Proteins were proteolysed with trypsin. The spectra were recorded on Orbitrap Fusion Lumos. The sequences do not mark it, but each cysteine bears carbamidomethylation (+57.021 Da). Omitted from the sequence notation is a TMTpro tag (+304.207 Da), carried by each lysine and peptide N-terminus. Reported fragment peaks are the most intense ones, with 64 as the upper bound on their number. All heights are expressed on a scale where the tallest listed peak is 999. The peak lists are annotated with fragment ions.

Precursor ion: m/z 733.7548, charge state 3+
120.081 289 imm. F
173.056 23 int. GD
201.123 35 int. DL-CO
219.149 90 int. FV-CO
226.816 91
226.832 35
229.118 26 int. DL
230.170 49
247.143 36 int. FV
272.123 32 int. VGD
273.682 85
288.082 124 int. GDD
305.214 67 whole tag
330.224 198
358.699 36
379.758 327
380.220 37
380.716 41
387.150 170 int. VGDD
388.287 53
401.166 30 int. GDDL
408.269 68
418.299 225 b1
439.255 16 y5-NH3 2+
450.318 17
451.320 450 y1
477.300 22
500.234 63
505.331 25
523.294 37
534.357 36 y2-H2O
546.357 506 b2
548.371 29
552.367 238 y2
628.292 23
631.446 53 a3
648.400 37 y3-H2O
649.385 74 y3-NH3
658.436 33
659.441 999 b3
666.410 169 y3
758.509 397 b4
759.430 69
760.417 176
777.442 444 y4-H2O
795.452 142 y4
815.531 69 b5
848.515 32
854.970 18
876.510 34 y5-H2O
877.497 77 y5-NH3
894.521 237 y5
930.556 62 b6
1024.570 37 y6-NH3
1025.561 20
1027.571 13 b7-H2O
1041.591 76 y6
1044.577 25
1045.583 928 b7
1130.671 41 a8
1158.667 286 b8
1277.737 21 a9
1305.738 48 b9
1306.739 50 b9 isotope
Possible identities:
* IQLVGDDLFVT[Formyl]NTK (confidence 90%)
Mods: formylation on T11 | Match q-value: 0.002 | Measured neutral mass: 2198.243 Da | Order not shown by the fragments: none